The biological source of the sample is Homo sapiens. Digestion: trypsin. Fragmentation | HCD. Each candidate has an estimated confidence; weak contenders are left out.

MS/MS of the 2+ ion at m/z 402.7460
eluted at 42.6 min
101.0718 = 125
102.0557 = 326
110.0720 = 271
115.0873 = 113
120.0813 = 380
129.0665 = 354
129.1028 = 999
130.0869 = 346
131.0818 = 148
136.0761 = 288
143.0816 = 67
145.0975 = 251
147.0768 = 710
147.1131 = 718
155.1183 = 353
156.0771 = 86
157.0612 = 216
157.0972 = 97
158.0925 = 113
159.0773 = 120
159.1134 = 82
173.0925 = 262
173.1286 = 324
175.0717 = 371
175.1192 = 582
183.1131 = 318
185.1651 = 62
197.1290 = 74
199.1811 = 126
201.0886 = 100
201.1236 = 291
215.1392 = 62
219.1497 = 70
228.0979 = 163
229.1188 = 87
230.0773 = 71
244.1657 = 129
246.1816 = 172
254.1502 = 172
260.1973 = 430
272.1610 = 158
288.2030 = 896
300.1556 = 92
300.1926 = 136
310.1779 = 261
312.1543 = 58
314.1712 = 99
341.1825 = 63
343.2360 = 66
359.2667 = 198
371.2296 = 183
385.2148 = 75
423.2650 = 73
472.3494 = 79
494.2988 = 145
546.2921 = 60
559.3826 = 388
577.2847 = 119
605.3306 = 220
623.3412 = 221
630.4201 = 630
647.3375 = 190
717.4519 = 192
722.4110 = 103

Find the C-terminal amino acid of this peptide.
Lysine (K)

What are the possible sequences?
* SSASLVLK [firm, 99%]

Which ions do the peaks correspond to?
- y1+ +K, 147.1131
- y2+ +L, 260.1973
- y3+ +V, 359.2667
- y4+ +L, 472.3494
- y5+ +S, 559.3826
- y6+ +A, 630.4201
- y7+ +S, 717.4519
- b2+ +SS, 175.0717
- y1-H2O+, 129.1028
- y1-NH3+, 130.0869
- b2-H2O+, 157.0612
- b3-H2O+, 228.0979
- a2+, 147.0768
- int ASL-H2O, 254.1502
- int ASL, 272.1610
- int SLV, 300.1926
- int ASLV, 371.2296

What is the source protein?
Solute carrier family 25 member 3 (SLC25A3, Q00325), residues 297 to 304.

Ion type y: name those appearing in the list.
y1, y2, y3, y4, y5, y6 and y7.

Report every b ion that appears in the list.
b2.